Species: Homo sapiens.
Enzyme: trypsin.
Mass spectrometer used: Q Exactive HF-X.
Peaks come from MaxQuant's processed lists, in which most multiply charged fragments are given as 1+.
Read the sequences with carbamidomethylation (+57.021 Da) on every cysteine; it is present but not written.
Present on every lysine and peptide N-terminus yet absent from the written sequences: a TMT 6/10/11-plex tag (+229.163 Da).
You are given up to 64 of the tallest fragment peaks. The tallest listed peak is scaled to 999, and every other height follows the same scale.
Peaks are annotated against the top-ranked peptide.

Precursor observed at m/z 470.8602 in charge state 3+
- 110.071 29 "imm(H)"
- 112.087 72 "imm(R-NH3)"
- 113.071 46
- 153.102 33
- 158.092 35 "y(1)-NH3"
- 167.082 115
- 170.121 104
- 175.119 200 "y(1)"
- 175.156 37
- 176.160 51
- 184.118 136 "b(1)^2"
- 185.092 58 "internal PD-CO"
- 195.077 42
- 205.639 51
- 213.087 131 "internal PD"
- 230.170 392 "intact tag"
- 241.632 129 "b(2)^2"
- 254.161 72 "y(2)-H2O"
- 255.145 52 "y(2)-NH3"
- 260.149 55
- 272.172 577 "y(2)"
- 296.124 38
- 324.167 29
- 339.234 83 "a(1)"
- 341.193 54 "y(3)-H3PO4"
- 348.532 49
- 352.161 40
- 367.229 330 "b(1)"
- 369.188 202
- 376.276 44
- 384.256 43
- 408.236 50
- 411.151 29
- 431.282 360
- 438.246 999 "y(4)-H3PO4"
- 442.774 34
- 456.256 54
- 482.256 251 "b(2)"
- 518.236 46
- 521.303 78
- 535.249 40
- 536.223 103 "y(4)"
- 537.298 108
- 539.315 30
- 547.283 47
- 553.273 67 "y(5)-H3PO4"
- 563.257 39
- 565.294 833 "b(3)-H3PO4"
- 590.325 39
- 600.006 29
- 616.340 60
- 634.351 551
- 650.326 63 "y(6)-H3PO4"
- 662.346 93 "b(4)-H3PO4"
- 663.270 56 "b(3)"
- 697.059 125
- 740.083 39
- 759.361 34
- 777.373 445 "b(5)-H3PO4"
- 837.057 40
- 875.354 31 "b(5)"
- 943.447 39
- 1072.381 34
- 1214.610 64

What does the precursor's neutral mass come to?
1409.559 Da = 3 × (m/z − 1.00728).

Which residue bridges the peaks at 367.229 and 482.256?
The difference is 115.027, which corresponds to aspartate (D), residue mass 115.027.

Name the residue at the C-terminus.
Residue: arginine (R).

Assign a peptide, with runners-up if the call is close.
* HDT[+79.9663]PDPS[+79.9663]PR	very high

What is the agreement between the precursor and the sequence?
With a calculated m/z of 470.8600, the error comes to +0.5 ppm.

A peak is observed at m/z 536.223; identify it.
Ion y(4) is the peak at m/z 536.223: the last 4 residues (PSPR), charge 1+.

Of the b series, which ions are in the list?
b1, b2, b3 and b5.

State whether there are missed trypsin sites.
None.